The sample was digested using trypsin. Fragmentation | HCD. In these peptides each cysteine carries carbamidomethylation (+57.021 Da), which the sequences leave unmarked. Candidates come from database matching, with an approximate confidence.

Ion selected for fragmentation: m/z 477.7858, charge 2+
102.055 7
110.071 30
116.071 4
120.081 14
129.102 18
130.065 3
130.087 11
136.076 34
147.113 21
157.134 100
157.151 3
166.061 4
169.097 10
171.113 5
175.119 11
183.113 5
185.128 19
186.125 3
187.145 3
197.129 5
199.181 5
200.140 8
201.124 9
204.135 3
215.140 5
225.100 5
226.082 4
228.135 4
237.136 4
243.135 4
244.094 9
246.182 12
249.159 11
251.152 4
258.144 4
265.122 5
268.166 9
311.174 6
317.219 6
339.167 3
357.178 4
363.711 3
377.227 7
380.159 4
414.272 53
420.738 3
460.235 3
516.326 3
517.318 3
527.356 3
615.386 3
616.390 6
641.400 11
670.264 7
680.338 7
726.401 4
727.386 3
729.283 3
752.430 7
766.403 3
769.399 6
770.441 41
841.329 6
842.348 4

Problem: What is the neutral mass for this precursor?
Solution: From (m/z − 1.00728) × 2 we get 953.557 Da.

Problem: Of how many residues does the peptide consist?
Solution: 9 residues long.

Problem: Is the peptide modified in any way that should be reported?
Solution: No modifications to list.

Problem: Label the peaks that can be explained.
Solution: 102.055: imm E, 129.102: y1-18, 130.087: y1-17, 147.113: y1, 157.134: a2, 171.113: int. GL, 185.128: b2, 197.129: int. VP, 200.140: int. QV-28, 215.140: int. LE-28, 228.135: int. QV, 243.135: int. LE, 268.166: int. PGL, 317.219: y3, 339.167: int. EQV-18, 357.178: int. EQV, 414.272: y4, 641.400: y6, 752.430: y7-18, 770.441: y7

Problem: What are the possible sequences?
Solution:
#1 ALEQVPGLK (0.99)

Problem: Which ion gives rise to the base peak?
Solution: m/z 157.134 corresponds to a2, i.e. the first 2 residues (AL), charge 1+, minus CO.

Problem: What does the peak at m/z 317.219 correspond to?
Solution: Identity of m/z 317.219: y3 - the last 3 residues (GLK), charge 1+.

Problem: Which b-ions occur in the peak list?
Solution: b2.

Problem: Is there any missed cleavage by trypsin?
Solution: None.